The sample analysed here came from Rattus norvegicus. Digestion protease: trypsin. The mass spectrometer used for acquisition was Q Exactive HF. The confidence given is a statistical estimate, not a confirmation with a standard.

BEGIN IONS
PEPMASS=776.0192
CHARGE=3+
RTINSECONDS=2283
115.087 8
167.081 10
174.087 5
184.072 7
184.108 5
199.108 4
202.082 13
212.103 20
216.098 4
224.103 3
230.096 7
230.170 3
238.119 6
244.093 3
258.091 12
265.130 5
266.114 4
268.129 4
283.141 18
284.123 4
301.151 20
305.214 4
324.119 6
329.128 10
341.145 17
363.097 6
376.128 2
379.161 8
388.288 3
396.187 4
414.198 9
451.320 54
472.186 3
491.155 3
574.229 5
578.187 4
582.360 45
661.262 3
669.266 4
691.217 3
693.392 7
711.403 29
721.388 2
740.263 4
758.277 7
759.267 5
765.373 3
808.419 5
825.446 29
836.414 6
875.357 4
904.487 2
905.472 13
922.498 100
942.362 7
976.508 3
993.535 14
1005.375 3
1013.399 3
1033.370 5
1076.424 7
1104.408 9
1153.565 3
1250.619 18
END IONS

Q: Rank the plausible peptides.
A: NSVPTSQC(cam)SDPC(cam)APNEMK(tmtpro)
Certainty: very high, 99%

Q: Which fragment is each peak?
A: a2 at 174.087, b2-H2O at 184.072, int. PN-CO at 184.108, int. PT at 199.108, b2 at 202.082, int. PN at 212.103, int. SQ at 216.098, int. PC(cam)-CO at 230.096, int. NE at 244.093, int. PC(cam) at 258.091, b3-H2O at 283.141, b3-NH3 at 284.123, b3 at 301.151, tag ion at 305.214, int. PC(cam)A at 329.128, int. PNE at 341.145, int. C(cam)SD at 363.097, int. SQC(cam) at 376.128, int. PTSQ at 414.198, y1 at 451.320, int. PNEM at 472.186, int. QC(cam)SD at 491.155, int. PTSQC(cam) at 574.229, y2 at 582.360, int. PTSQC(cam)S at 661.262, int. PC(cam)APNE at 669.266, y3-H2O at 693.392, y3 at 711.403, y4-NH3 at 808.419, y4 at 825.446, y5-H2O at 904.487, y5-NH3 at 905.472, y5 at 922.498, y6-NH3 at 976.508, y6 at 993.535, b10 at 1076.424, y7 at 1153.565, y8 at 1250.619

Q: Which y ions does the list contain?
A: y1, y2, y3, y4, y5, y6, y7 and y8.

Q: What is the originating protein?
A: Metabotropic glutamate receptor 3 (Grm3, P31422), residues 502 to 519.

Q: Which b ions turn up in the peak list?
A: b2, b3 and b10.